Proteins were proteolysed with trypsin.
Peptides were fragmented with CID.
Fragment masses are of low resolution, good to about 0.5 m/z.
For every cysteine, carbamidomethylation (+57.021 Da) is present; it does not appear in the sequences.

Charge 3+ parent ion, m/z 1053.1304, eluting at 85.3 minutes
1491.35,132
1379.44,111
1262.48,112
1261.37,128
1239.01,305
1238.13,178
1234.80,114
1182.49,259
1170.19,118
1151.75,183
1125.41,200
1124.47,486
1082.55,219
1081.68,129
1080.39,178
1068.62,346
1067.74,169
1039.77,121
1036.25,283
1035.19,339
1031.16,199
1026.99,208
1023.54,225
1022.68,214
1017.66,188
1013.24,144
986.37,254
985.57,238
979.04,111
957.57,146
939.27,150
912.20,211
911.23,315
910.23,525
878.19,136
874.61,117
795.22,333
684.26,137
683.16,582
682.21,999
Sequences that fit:
1. QEVECPDDQYILDAAEEAGIDLPYSCR isolated at M+1, probability 0.55
2. other, probability 0.45
Neutral mass: 3156.369 Da (M+1 peak)
Marked peaks: y5 682.21, y5 isotope 683.16, y7 910.23, b20 2+ 1124.47, y6 795.22, y7 isotope 911.23, y8 1023.54, y9 1080.39, b22 2+ 1238.13, b19 2+ 1067.74, b16 2+ 939.27, b15 2+ 874.61